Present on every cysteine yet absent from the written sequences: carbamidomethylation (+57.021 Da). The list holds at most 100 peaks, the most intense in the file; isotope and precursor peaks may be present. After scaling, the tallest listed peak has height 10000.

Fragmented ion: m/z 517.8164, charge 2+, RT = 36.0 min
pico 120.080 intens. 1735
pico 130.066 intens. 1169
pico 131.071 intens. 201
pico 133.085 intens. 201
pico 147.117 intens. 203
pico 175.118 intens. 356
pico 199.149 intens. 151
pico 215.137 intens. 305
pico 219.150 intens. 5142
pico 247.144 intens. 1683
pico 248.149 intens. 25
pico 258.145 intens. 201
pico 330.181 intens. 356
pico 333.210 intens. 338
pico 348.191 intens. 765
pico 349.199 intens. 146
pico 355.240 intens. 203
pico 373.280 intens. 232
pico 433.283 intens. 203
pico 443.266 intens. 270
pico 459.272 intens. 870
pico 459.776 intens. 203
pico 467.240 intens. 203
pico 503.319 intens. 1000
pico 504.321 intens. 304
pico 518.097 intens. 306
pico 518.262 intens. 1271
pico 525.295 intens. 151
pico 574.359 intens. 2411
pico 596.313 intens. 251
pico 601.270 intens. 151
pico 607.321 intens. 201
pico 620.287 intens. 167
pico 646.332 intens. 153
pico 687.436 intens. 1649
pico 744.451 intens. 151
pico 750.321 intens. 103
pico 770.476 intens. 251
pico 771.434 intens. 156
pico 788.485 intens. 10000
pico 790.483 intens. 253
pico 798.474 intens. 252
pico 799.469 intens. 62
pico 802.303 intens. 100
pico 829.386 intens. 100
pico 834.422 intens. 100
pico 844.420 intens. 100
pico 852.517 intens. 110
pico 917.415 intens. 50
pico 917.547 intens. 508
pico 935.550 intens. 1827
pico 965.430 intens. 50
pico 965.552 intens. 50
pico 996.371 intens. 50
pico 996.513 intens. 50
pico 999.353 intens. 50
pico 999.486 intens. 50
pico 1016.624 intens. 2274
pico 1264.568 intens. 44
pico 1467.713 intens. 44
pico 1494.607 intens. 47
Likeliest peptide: VFTLAGLSVK (secure, 99%)
Mods: none
Formula: C49H83N11O13
Theoretical neutral mass: 1033.6172 Da
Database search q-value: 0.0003
Protein match: Aspartate aminotransferase (E5676_scaffold455G006240, A0A5D3E5T1)
Location: 195-204
Organism: Cucumis melo
Measured neutral mass: 1033.618 Da
Peaks accounted for: immonium F (120.080), int(TL) (215.137), a2 (219.150), b2 (247.144), b2 M+1 (248.149), int(GLS) (258.145), b3-18 (330.181), y3 (333.210), b3 (348.191), b4-18 (443.266), y9-18^2 (459.272), y9-18^2 M+1 (459.776), y5 (503.319), y5 M+1 (504.321), y6 (574.359), y7 (687.436), y8-18 (770.476), b8-18 (771.434), y8 (788.485), y9-18 (917.547), y9 (935.550)

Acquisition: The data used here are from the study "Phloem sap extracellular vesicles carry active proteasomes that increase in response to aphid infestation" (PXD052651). The sample originates from Cucumis melo var. momordica. Sample conditions: material: phloem sap extracellular vesicles. The protease here was trypsin. MS/MS acquired on TripleTOF 5600.